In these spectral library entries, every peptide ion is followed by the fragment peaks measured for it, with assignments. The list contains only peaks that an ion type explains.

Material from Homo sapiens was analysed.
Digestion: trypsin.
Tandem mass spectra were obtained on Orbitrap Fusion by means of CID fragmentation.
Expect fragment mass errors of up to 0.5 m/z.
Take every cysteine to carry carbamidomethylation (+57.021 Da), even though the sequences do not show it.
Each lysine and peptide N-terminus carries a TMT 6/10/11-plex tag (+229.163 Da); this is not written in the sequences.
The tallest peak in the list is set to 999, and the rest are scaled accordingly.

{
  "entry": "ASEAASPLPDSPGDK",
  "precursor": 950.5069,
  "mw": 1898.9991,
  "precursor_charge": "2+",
  "mz_array": [376.26, 377.32, 474.20, 489.23, 517.30, 588.33, 589.26, 628.31, 631.46, 645.38, 646.37, 659.34, 660.39, 714.38, 718.45, 728.40, 732.43, 733.39, 746.40, 747.43, 825.51, 843.49, 926.58, 927.59, 928.58, 941.72, 944.50, 956.52, 957.51, 1154.67, 1155.63, 1168.66, 1169.57, 1241.64, 1242.67, 1255.65, 1256.64, 1312.69, 1313.64, 1383.77, 1384.89, 1524.76, 1525.74],
  "intensity_array": [404, 63, 51, 46, 202, 204, 48, 52, 47, 199, 88, 303, 131, 48, 93, 77, 999, 311, 445, 214, 50, 42, 67, 45, 90, 214, 75, 142, 56, 361, 179, 546, 384, 155, 91, 61, 48, 59, 54, 58, 44, 178, 183],
  "annotation": ["y1", "y1 iso1", "y2-NH3", "a3", "b3", "b4", "b4 iso1", "y4-NH3", "a5", "y4", "y4 iso1", "b5", "b5 iso1", "y5-H2O", "a6", "b6-H2O", "y5", "y5 iso1", "b6", "b6 iso1", "b7-H2O", "b7", "y7-H2O", "y7-H2O iso1", "a8", "precursor-H2O++", "y7", "b8", "b8 iso1", "y9", "y9 iso1", "b10", "b10 iso1", "y10", "y10 iso1", "b11", "b11 iso1", "y11", "y11 iso1", "y12", "y12 iso1", "b14", "b14 iso1"]
}
Conf.: 99%

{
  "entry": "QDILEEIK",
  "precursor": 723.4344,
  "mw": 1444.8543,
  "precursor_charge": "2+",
  "mz_array": [376.30, 473.22, 489.37, 586.28, 600.44, 618.41, 699.39, 700.36, 714.59, 747.45, 828.46, 860.62, 861.66, 957.59, 973.62, 974.55, 1088.59],
  "intensity_array": [319, 999, 247, 186, 132, 283, 286, 133, 575, 233, 256, 429, 116, 422, 711, 183, 175],
  "annotation": ["y1", "b2", "y2", "b3", "y3-H2O", "y3", "b4", "b4 iso1", "precursor-H2O++", "y4", "b5", "y5", "y5 iso1", "b6", "y6", "y6 iso1", "y7"]
}
Conf.: 99%

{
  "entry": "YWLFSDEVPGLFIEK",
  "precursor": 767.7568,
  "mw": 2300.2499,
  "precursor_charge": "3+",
  "mz_array": [376.25, 377.27, 505.32, 506.35, 517.07, 566.38, 586.03, 618.41, 619.46, 635.53, 839.52, 862.00, 899.35, 926.53, 1032.61, 1131.66, 1170.58, 1269.64],
  "intensity_array": [334, 60, 457, 158, 999, 115, 195, 324, 109, 392, 57, 142, 386, 109, 313, 30, 66, 393],
  "annotation": ["y1", "y1 iso1", "y2", "y2 iso1", "y7++", "y8++", "b7++", "y3", "y3 iso1", "b8++", "b4", "y13++", "b13++", "b5", "y7", "y8", "b7", "b8"]
}
Conf.: 99%